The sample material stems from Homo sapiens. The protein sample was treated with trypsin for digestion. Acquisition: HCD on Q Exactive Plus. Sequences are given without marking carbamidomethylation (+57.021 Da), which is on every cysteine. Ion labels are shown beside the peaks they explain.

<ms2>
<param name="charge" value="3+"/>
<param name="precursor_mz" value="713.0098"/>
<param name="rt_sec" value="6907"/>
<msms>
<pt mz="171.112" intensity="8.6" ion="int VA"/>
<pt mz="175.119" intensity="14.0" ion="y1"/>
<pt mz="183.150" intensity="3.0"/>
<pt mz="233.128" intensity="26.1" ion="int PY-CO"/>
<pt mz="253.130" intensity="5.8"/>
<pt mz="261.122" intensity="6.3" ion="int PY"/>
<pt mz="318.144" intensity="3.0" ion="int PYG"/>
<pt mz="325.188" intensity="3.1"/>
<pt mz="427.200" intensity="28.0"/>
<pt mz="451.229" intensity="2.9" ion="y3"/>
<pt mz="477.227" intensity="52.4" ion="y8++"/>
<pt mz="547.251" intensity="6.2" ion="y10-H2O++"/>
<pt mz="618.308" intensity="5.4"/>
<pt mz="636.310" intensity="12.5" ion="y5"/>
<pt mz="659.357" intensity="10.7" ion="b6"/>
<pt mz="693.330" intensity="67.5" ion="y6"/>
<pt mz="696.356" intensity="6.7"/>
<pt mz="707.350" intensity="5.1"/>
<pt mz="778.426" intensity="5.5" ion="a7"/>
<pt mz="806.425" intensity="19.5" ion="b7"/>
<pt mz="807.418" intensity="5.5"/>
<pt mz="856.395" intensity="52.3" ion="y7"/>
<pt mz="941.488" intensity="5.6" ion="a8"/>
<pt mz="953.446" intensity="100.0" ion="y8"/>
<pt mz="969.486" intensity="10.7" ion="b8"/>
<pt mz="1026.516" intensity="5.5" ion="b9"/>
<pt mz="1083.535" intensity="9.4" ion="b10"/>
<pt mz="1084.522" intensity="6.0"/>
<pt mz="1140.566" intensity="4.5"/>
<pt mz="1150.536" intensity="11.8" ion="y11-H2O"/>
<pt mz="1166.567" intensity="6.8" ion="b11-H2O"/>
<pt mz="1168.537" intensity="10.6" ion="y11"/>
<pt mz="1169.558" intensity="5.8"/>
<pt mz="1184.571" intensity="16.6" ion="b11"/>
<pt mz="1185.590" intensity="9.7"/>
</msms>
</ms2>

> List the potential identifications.
1. KLSVACFYGGTPYGGQFER [confident, 99%]

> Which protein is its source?
Nucleolar RNA helicase 2 (DDX21, Q9NR30), residues 286 to 304.

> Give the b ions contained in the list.
b6, b7, b8, b9, b10 and b11.

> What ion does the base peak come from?
The peak at m/z 953.446 comes from y8, that is, the last 8 residues (PYGGQFER), charge 1+.